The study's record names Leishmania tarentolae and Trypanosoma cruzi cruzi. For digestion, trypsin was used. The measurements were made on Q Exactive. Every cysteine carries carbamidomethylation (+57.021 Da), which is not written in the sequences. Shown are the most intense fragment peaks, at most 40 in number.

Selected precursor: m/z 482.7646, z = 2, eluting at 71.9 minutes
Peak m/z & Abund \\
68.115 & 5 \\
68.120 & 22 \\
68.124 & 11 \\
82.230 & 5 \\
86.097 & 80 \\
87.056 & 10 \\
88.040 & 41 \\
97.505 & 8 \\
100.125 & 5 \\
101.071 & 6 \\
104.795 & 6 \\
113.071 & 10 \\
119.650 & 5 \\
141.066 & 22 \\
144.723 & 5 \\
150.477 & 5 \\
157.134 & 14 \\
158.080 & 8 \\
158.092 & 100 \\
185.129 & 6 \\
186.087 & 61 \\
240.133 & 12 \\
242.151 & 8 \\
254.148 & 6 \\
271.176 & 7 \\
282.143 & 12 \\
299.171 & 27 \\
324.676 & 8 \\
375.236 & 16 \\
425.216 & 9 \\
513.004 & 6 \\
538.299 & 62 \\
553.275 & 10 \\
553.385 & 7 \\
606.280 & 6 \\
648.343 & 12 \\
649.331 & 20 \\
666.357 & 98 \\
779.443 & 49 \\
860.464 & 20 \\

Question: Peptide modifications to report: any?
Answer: No, there is none to report.

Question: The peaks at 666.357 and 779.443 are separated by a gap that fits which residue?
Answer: A gap of 113.086 fits leucine or isoleucine (L/I), residue mass 113.084.

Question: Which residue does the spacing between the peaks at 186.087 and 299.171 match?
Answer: Spacing 113.084 -> leucine or isoleucine (L/I), residue mass 113.084.

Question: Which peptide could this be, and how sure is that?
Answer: NALQYSRI
Probability correct: 99%

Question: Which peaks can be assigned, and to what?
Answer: 86.097 is imm. L/I, 87.056 is a1, 101.071 is imm. Q, 157.134 is internal AL-CO, 158.092 is a2, 185.129 is internal AL, 186.087 is b2, 242.151 is internal LQ, 271.176 is a3, 282.143 is b3-NH3, 299.171 is b3, 324.676 is y5-H2O++, 375.236 is y3, 538.299 is y4, 648.343 is y5-H2O, 649.331 is y5-NH3, 666.357 is y5, 779.443 is y6

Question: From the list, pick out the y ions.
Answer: y3, y4, y5 and y6.

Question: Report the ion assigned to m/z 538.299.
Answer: The signal at m/z 538.299 is annotated y4: the last 4 residues (YSRI), charge 1+.

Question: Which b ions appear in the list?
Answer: b2 and b3.

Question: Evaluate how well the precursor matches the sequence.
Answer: Expected m/z 482.7642; deviation +0.9 ppm.